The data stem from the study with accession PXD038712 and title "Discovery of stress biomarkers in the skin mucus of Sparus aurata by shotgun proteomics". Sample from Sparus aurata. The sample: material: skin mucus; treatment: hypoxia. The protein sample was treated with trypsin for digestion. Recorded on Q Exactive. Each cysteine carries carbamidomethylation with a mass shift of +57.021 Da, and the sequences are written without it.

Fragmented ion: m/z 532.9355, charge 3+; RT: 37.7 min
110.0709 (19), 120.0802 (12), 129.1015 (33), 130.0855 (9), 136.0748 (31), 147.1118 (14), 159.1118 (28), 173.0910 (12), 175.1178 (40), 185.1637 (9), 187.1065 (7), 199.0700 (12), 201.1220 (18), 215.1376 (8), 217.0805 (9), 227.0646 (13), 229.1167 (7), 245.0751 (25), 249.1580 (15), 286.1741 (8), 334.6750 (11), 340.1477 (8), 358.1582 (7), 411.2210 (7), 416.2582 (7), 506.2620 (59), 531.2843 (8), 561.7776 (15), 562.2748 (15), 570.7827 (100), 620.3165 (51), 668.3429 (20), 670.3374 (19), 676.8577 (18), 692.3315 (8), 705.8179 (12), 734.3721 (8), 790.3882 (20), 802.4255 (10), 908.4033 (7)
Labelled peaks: 110.07 imm. H; 120.08 imm. F; 175.12 y1; 201.12 internal-DL-CO; 217.08 a2; 227.06 b2-H2O; 229.12 internal-DL; 245.08 b2; 340.15 b3-H2O; 358.16 b3; 506.26 y8++; 561.78 y9-H2O++; 562.27 y9-NH3++; 570.78 y9++; 620.32 y10++; 668.34 y11-NH3++; 670.34 y5; 676.86 y11++; 734.37 y12++
Best match: EDLVEGQRPNFHR (very high)
Molecular formula: C68H105N23O22
Mass error: +2.6 ppm
Share of listed intensity explained: 63%
Source protein: Chromosome 4 open reading frame 33 (C4orf33, A0A671YRS5)
Location: 181-193